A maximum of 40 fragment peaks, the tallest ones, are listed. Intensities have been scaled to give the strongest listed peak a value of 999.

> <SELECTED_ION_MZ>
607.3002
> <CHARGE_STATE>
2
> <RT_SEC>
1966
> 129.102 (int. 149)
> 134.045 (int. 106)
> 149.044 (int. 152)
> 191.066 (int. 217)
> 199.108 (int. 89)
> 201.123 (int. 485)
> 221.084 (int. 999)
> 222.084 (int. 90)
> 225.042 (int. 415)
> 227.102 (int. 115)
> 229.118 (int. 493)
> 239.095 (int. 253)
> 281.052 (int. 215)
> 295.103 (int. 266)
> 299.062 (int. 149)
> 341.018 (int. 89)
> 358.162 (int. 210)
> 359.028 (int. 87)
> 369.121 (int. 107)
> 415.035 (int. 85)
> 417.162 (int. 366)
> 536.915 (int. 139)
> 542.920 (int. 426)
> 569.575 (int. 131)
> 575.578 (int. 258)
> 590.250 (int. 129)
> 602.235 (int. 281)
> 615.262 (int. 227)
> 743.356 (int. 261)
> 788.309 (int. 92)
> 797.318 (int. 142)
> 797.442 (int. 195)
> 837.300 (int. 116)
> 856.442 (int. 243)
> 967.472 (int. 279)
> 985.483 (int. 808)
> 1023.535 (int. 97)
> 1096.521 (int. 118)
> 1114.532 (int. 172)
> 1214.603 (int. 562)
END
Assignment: VEELKPTPEGD [0.99]
Modifications: none; Calculated monoisotopic mass: 1212.5874 Da; Precursor mass error: -1.3 ppm; Cleavages seen: 8 of 10; Protein's organism: Bos taurus
Assignments: 134.045 -> y1 +D, 191.066 -> y2 +G, 417.162 -> y4 +PE, 615.262 -> y6 +PT, 743.356 -> y7 +K, 856.442 -> y8 +L, 985.483 -> y9 +E, 1114.532 -> y10 +E, 229.118 -> b2 +VE, 358.162 -> b3 +E, 797.442 -> b7, 1023.535 -> b9 +PE, 967.472 -> y9-H2O, 1096.521 -> y10-H2O, 201.123 -> a2, 199.108 -> internal PT, 227.102 -> internal PE

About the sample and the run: This sample is of Homo sapiens origin. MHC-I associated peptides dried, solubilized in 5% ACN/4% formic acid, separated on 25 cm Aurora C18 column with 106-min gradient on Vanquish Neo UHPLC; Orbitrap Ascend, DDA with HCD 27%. The sample: strain: CAMA-1; material: cell line; health: breast adenocarcinoma (HR+); treatment: abemaciclib. Undigested sample; no protease applied. What were the spectra measured on? LTQ FT.